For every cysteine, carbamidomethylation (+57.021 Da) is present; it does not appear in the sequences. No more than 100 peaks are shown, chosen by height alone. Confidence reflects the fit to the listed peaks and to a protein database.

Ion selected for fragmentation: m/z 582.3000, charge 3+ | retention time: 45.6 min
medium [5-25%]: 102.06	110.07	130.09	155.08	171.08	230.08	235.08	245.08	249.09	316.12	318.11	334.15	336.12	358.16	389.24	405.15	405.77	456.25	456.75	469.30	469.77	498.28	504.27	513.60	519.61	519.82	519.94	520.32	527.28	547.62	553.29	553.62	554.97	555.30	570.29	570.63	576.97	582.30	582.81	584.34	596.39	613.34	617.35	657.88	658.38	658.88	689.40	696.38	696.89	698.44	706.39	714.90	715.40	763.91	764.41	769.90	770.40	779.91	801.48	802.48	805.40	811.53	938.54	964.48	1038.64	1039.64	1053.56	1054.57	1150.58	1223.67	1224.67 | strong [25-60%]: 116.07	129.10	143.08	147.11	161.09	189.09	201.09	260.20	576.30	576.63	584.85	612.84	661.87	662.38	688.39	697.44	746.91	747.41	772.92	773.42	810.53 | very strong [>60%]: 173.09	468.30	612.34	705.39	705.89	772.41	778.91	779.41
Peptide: STM[Oxidation]SVGIDHLALDEIK
Match probability: 99%
Mods: oxidation on M3 | Chemical formula: C74H125N19O27S | Mass error: +3.9 ppm | Share of listed intensity explained: 60% | Bond coverage: 14 of 15 | Protein match: Glyoxylate reductase/hydroxypyruvate reductase (GRHPR, Q9UBQ7) | Position in protein: 79-94 | Organism: Homo sapiens
Assigned peaks: {"147.11": "y1 +K", "260.20": "y2 +I", "389.24": "y3 +E", "504.27": "y4 +D", "617.35": "y5 +L", "688.39": "y6 +A", "801.48": "y7 +L", "938.54": "y8 +H", "469.77": "y8^2", "1053.56": "y9 +D", "527.28": "y9^2", "1223.67": "y11 +GI", "612.34": "y11^2", "661.87": "y12^2 +V", "705.39": "y13^2 +S", "778.91": "y14^2 +M[Oxidation]", "519.61": "y14^3", "553.29": "y15^3 +T", "189.09": "b2 +ST", "336.12": "b3 +M[Oxidation]", "129.10": "y1-H2O", "130.09": "y1-NH3", "696.38": "y13-H2O^2", "746.91": "y14-CH4SO^2", "769.90": "y14-H2O^2", "171.08": "b2-H2O", "318.11": "b3-H2O", "405.15": "b4-H2O", "161.09": "a2", "576.30": "parent-H2O^3", "582.30": "parent^3", "235.08": "M[Oxidation]S internal", "245.08": "DE internal", "249.09": "TM[Oxidation] internal", "334.15": "M[Oxidation]SV internal", "358.16": "LDE internal", "102.06": "immonium E", "110.07": "immonium H", "519.94": "y14^3+i", "553.62": "y15^3+i", "576.63": "parent-H2O^3+i", "576.97": "parent-H2O^3+2i", "612.84": "y11^2+i", "613.34": "y11^2+2i", "662.38": "y12^2+i", "689.40": "y6+i", "696.89": "y13-H2O^2+i", "705.89": "y13^2+i", "706.39": "y13^2+2i", "747.41": "y14-CH4SO^2+i", "770.40": "y14-H2O^2+i", "779.41": "y14^2+i", "779.91": "y14^2+2i", "802.48": "y7+i", "1054.57": "y9+i", "1224.67": "y11+i"}

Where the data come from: The specimen is from Homo sapiens. Recorded for this sample: clinical group: histologically normal; time: adult; material: liver; extract: basic reversed-phase peptide fractionation; method: basic reversed-phase fractionation, LTQ Orbitrap Velos; fraction: 03. Ions fragmented via HCD.